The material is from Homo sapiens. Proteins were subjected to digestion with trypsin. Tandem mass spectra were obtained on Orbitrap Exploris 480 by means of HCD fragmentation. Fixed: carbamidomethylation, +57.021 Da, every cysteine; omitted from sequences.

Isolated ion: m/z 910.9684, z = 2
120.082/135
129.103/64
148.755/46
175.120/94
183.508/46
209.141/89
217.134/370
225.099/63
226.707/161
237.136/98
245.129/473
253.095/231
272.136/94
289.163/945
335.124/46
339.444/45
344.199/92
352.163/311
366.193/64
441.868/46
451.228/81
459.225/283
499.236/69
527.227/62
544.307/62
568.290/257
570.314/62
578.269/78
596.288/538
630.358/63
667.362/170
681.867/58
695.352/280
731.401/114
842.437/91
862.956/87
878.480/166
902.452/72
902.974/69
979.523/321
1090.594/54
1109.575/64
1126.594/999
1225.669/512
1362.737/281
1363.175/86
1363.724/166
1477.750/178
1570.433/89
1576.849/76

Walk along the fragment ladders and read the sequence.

The precursor has m/z 910.9684 and charge 2+, which gives a neutral mass of 1819.922 Da.

The y ions, taken from the C-terminus, build up from water plus a proton (19.018):
y1 175.120: +156.102 = R
y2 289.163: +114.043 = N
y(n) 630.358: +341.195 = a gap, not read here
y(n) 731.401: +101.043 = T
y(n) 878.480: +147.079 = F
y(n) 979.523: +101.043 = T
y(n) 1126.594: +147.071 = F
y(n) 1225.669: +99.075 = V
y(n) 1362.737: +137.068 = H
y(n) 1477.750: +115.013 = D
Remainder from the last y ion to MH+: 343.18 = a gap, not read here

b series, reading in from the N-terminus, initial value a proton (1.007):
b2 245.129: +244.122 = a gap consistent with F + P, or L/I + M
b3 344.199: +99.070 = V
b4 459.225: +115.026 = D
b5 596.288: +137.063 = H
b6 695.352: +99.064 = V

What the steps support is (244.122 Da)VDHVFTFT(341.195 Da)NR; they leave the rest open.

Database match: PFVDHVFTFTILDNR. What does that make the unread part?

244.122: PF, 244.121 by calculation
341.195: ILD, 341.195 by calculation
Whole peptide: calculated 1819.926 Da, measured 1819.922.

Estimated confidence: 99%
Marked peaks: Imm-F (120.08); y1+ (175.12); internal HV-CO (209.14); a2+ (217.13); internal DH-CO (225.10); internal HV (237.14); b2+ (245.13); internal DH (253.10); y2-NH3+ (272.14); y2+ (289.16); b3+ (344.20); internal VDH (352.16); b4+ (459.23); internal FVDH (499.24); a5+ (568.29); b5-H2O+ (578.27); b5+ (596.29); y5+ (630.36); a6+ (667.36); y11++ (681.87); b6+ (695.35); y6+ (731.40); y7+ (878.48); p-NH3++ (902.45); y8+ (979.52); y9-NH3+ (1109.58); y9+ (1126.59); y10+ (1225.67); y11+ (1362.74); y12+ (1477.75)